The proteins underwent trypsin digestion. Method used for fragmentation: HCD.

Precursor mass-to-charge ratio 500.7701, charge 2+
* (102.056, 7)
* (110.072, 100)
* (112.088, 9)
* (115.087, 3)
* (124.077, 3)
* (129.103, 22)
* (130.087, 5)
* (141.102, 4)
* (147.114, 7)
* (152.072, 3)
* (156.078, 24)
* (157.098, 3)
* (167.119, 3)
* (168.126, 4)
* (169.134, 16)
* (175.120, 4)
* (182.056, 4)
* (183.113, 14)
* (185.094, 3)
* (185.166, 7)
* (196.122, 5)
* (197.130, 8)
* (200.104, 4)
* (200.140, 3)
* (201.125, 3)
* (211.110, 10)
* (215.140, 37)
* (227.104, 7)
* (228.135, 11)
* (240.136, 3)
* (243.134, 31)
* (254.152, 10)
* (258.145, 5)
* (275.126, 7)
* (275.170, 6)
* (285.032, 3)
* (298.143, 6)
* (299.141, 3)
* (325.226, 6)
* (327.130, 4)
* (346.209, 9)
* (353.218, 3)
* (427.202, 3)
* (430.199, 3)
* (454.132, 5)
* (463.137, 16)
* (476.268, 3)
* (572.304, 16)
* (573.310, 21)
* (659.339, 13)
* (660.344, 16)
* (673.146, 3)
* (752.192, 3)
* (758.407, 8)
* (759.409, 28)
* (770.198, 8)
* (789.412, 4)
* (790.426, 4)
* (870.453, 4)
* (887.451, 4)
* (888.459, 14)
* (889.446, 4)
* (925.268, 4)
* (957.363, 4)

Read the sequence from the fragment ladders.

The precursor's neutral mass is 999.526 Da, given m/z 500.7701 and charge 2+.

Here is the y series, read from the C-terminus and starting from water plus a proton (19.018):
y1 147.114: +128.096 = K
y2 275.170: +128.056 = Q
y3 346.209: +71.039 = A
y5 572.304: +226.095 = maybe E + P; order not shown
y6 659.339: +87.035 = S
y7 758.407: +99.068 = V
y8 887.451: +129.044 = E
Last y ion to whole peptide (MH+): 113.08 = L/I

The steps fix LEVS(226.095 Da)AQK, where a mass stands for residues that they leave open. L = Leu or Ile.

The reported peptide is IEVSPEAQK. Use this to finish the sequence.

The gap of 226.095 is PE, calculated 226.095.
Calculated mass 999.524 Da; observed 999.526 Da.

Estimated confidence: confident, 99%
Identified fragments:
ion	m/z
y1	147.114
y2	275.170
y3	346.209
y5	572.304
y6	659.339
y7	758.407
y8	887.451
b2	243.134
y1-H2O	129.103
y1-NH3	130.087
y2-NH3	258.145
a2	215.140
PEA internal	298.143
E immonium	102.056